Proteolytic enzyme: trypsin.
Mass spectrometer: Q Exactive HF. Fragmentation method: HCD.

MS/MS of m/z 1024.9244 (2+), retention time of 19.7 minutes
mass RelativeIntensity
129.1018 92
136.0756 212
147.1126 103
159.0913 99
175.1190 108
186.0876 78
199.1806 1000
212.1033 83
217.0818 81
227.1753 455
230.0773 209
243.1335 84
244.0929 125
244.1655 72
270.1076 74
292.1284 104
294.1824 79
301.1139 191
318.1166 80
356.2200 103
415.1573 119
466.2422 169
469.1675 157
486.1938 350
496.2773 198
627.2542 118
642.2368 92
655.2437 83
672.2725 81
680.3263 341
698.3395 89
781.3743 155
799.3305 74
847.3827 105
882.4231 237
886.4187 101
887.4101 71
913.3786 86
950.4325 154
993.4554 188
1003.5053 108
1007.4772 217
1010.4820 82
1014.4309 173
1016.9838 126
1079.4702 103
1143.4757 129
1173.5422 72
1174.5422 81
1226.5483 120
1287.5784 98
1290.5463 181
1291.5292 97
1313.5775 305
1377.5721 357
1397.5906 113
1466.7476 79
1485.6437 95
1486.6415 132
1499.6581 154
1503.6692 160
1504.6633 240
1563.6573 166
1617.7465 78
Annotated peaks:
| m/z | ion |
|---|---|
| 175.1190 | y1 +R |
| 466.2422 | y3 +QY |
| 913.3786 | y7 |
| 1014.4309 | y8 +T |
| 1143.4757 | y9 +E |
| 1290.5463 | y10 +F |
| 1377.5721 | y11 +S |
| 1563.6573 | y12 +W |
| 230.0773 | b2 +ND |
| 301.1139 | b3 +A |
| 415.1573 | b4 +N |
| 486.1938 | b5 +A |
| 672.2725 | b6 +W |
| 950.4325 | y8-64 |
| 1079.4702 | y9-64 |
| 1226.5483 | y10-64 |
| 1313.5775 | y11-64 |
| 1499.6581 | y12-64 |
| 469.1675 | b5-17 |
| 655.2437 | b6-17 |
| 136.0756 | Imm-Y |
| 159.0913 | Imm-W |
Interpretation: NDANAWSFETNAM(ox)DQYR 99%
Modified residues: oxidation on M13; Formula: C86H121N25O32S; Calculated mass: 2047.8330 Da; Bond coverage: 11 of 16; Neutral mass: 2047.834 Da